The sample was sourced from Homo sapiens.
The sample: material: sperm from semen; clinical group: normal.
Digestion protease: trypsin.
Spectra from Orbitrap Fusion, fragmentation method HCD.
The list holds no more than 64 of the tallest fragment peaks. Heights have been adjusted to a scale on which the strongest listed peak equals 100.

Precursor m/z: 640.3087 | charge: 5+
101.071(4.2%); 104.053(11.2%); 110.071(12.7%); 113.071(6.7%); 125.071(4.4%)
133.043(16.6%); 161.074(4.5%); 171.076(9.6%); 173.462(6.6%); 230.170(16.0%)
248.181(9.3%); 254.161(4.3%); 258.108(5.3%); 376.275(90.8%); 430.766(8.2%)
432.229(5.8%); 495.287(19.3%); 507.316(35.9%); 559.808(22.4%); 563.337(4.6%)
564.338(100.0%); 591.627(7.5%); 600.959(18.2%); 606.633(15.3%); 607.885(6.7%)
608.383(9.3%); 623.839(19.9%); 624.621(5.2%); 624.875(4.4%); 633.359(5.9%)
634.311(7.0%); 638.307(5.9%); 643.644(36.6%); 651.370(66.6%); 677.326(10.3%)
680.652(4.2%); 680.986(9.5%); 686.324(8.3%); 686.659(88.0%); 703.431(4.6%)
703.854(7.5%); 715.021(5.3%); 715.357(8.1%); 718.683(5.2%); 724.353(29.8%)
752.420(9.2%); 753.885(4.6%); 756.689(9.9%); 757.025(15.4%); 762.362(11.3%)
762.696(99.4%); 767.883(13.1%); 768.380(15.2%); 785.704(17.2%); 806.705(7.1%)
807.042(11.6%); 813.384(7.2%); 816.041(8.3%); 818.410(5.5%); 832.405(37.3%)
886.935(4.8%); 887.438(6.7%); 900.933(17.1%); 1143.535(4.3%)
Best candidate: (+229.16)-SDK(+229.16)AEEQC(+57.02)QEHQELDC(+57.02)TSGMK(+229.16)
Certainty: high
Mods: a TMT 6/10/11-plex tag on the N-terminus, a TMT 6/10/11-plex tag on K3, carbamidomethylation on C8, carbamidomethylation on C16 and a TMT 6/10/11-plex tag on K21
Chemical formula: C121[13C]12H216N33[15N]3O48S3
Calculated mass: 3196.5043 Da
Matched intensity: 76%
Bond coverage: 18 of 20
Observed mass: 3196.507 Da
Ions assigned: 101.071 (immonium Q) | 104.053 (immonium M) | 110.071 (immonium H) | 133.043 (immonium C(cam)) | 230.170 (intact tag) | 254.161 (y2++) | 258.108 (int. EQ) | 376.275 (y1) | 430.766 (b4++) | 432.229 (b2) | 495.287 (b5++) | 507.316 (y2) | 559.808 (b6++) | 564.338 (y3) | 600.959 (b11+++) | 623.839 (b7++) | 633.359 (y4-H2O) | 643.644 (b12+++) | 651.370 (y4) | 686.659 (b13+++) | 703.854 (b8++) | 724.353 (b14+++) | 752.420 (y5) | 762.696 (b15+++) | 767.883 (b9++) | 768.380 (b9++ isotope) | 816.041 (b16+++) | 832.405 (b10++) | 900.933 (b11++) | 1143.535 (b15++)